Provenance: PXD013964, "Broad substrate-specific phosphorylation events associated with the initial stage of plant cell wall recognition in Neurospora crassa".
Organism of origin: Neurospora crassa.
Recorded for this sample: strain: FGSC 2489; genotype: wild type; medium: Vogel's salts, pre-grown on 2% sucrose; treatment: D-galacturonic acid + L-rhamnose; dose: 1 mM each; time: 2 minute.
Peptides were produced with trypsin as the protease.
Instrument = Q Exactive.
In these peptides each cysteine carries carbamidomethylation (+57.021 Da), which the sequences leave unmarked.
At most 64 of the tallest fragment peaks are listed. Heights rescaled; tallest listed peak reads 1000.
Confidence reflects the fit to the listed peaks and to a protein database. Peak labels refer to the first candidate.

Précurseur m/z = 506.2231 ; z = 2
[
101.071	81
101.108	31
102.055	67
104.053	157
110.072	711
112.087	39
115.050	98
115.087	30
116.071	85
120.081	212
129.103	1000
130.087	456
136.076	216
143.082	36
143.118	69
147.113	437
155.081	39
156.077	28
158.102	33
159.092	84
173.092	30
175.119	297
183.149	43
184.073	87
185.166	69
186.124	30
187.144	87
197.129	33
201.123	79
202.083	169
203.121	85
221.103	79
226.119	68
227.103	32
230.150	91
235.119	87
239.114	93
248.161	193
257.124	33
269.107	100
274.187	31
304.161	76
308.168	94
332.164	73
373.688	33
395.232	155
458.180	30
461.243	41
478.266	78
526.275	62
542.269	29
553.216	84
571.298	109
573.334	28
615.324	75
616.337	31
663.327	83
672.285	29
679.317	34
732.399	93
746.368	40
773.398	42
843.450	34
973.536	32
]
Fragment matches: imm. K (101.108); imm. M (104.053); imm. H (110.072); b2 (115.050); imm. F (120.081); y1-H2O (129.103); y1-NH3 (130.087); y1 (147.113); b3-H2O (184.073); b3 (202.083); y2-H2O (230.150); y2 (248.161); int HM (269.107); y5^2 (332.164); y3 (395.232); y4 (526.275); b6-CH4SO (553.216); y5 (663.327); y6-CH4SO (746.368)
Top hit: GGSM[Oxidation]HMFTK
Estimated probability: 0.95
Mods: oxidation on M4 | Chemical formula: C42H66N12O13S2 | Calculated monoisotopic mass: 1010.4314 Da | Precursor mass error: +0.3 ppm | From protein: Pyruvate dehydrogenase E1 component subunit alpha (ace-2, Q7RYJ2) | Residues: 174-182 | Protein's organism: Neurospora crassa | Precursor neutral mass: 1010.432 Da | Residues whose order the peaks leave open: none